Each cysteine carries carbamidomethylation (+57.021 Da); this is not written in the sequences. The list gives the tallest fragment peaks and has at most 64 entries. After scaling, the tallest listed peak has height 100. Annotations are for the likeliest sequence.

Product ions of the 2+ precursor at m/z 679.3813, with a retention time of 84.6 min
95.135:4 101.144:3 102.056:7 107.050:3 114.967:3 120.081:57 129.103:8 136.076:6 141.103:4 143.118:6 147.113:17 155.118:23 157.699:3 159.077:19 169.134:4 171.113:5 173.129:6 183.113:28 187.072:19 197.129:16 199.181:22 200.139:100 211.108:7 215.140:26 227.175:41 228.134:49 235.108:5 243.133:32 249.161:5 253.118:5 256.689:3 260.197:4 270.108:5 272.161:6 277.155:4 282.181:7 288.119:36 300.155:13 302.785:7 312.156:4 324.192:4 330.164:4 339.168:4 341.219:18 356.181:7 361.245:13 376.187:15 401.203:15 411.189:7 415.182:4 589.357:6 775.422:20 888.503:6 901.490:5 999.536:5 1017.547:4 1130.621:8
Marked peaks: 147.113 -> y1; 260.197 -> y2; 361.245 -> y3; 589.357 -> y5; 775.422 -> y7; 888.503 -> y8; 1017.547 -> y9; 1130.621 -> y10; 228.134 -> b2; 341.219 -> b3; 129.103 -> y1-H2O; 999.536 -> y9-H2O; 211.108 -> b2-NH3; 324.192 -> b3-NH3; 200.139 -> a2; 300.155 -> int. EIG; 312.156 -> int. LDT-H2O; 330.164 -> int. LDT; 415.182 -> int. GELD; 102.056 -> immonium E
Best match: NLIEIGELDTLK, probability 0.99
Monoisotopic mass: 1356.7500 Da | Precursor mass error: -1.5 ppm | Bonds covered: 8 of 11 | Protein: Uncharacterized protein YGL159W (YGL159W, P53110) | Position in protein: 313-324 | Organism: Saccharomyces cerevisiae | Observed mass: 1356.748 Da | Stretches of unproven order: N1-L2, G6-E7, L8-D9

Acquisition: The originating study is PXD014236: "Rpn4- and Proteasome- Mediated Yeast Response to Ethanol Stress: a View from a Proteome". The biological source of the sample is Saccharomyces cerevisiae. Recorded for this sample: medium: YPD. Proteins were proteolysed with trypsin. Analysis was carried out on Q Exactive HF.